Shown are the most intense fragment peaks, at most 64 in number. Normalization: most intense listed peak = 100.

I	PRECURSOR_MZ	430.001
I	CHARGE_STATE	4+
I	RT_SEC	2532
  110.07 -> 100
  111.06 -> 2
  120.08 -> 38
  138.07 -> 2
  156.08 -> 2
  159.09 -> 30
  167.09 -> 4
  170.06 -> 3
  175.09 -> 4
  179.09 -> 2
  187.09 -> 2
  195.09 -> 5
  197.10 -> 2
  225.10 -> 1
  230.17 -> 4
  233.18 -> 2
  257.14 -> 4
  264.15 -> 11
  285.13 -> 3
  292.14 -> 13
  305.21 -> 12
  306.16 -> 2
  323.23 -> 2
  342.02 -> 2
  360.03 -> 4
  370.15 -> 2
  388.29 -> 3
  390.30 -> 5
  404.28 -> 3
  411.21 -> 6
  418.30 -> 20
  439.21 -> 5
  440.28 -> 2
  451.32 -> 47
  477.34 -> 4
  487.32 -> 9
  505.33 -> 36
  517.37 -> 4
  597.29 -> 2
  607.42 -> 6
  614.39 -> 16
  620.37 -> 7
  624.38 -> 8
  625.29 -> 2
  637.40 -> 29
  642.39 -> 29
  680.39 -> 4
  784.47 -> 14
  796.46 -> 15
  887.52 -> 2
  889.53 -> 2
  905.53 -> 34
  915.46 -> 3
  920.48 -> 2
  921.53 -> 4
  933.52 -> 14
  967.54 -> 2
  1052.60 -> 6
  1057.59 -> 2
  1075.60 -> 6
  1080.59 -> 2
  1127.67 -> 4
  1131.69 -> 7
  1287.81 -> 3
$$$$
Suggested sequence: [+304.2071]-LSHPGHFWK[+304.2071] (0.99)
PTMs: a TMTpro tag on the N-terminus and a TMTpro tag on K9
Chemical formula: C70[13C]14H123N17[15N]4O17
Calculated monoisotopic mass: 1715.9757 Da
Bond coverage: 7 of 8
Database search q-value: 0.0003
Precursor neutral mass: 1715.975 Da
Order taken from the database: P4-G5
What each peak is:
m/z 110.07: imm H
m/z 451.32: y1
m/z 120.08: imm F
m/z 505.33: b2
m/z 905.53: a6
m/z 159.09: imm W
m/z 642.39: b3
m/z 637.40: y2
m/z 418.30: b1
m/z 614.39: a3
m/z 796.46: b5
m/z 784.47: y3
m/z 933.52: b6
m/z 292.14: int. HPG
m/z 305.21: whole tag
m/z 487.32: b2-H2O
m/z 624.38: b3-H2O
m/z 620.37: y2-NH3
m/z 1052.60: a7
m/z 1075.60: y6
m/z 390.30: a1
m/z 439.21: int. PGHF
m/z 195.09: int. GH
m/z 167.09: int. GH-CO
m/z 921.53: y4
m/z 257.14: int. HF-CO
m/z 477.34: a2
m/z 285.13: int. HF
m/z 625.29: int. PGHFW
m/z 197.10: int. SH-CO
m/z 1080.59: b7
m/z 225.10: int. SH

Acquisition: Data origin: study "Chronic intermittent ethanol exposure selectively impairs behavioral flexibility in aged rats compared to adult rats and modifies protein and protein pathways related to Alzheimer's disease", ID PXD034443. Taxon: Rattus norvegicus. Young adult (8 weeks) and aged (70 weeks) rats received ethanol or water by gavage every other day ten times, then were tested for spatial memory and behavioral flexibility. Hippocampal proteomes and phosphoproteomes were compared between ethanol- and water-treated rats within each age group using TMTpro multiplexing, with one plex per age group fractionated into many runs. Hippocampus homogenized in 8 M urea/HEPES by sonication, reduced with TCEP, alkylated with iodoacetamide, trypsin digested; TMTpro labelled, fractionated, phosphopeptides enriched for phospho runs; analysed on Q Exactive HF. Recorded for this sample: material: hippocampus; time: young adult (8 weeks old at start); tmt mix: ethanol gavage and water gavage rats; fraction: 19. Peptides were produced with trypsin as the protease. Run on Q Exactive HF.